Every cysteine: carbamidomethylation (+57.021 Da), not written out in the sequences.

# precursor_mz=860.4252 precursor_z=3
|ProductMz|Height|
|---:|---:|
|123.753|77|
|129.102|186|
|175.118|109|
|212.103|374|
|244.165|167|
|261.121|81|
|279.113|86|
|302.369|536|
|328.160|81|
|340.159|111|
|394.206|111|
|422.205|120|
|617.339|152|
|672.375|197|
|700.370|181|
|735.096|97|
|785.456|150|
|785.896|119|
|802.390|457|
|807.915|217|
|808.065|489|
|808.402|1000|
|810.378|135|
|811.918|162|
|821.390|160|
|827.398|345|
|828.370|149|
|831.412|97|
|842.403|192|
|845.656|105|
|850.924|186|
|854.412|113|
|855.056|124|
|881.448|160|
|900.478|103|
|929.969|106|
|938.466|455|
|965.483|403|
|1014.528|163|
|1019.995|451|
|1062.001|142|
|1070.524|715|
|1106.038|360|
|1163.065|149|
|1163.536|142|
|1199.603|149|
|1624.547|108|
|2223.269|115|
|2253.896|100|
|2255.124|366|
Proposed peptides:
* VGPNATYNFSQSLNANDLANSRPK picked at isotope +1 (confidence 90%)
PTMs: none | Formula: C110H172N34O38 | Theoretical neutral mass: 2577.2572 Da | Cleavages seen: 15 of 23 | Taxon: Homo sapiens | Observed mass: 2578.254 Da (M+1 peak) | Order not fixed by the main ion series: V1-G2, S10-Q11, S12-L13, N14-A15, A19-R22, P23-K24
Fragment annotation: a2+ (129.102), y2+ (244.165), GPNA internal (340.159), b5-NH3+ (422.205), y6+ (672.375), y13++ (700.370), y7+ (785.456), y15++ (807.915), y22+++ (808.065), y22+++ iso1 (808.402), precursor-NH3+++ (854.412), y16++ (881.448), y8+ (900.478), y17-NH3++ (929.969), y17++ (938.466), y9+ (1014.528), y18++ (1019.995), y19-NH3++ (1062.001), y19++ (1070.524), y20++ (1106.038), y21++ (1163.065), y11+ (1199.603)

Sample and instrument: The sample derives from Homo sapiens. Sample details: material: cultured breast cancer cells. Cleavage enzyme: trypsin. Fragmentation by HCD.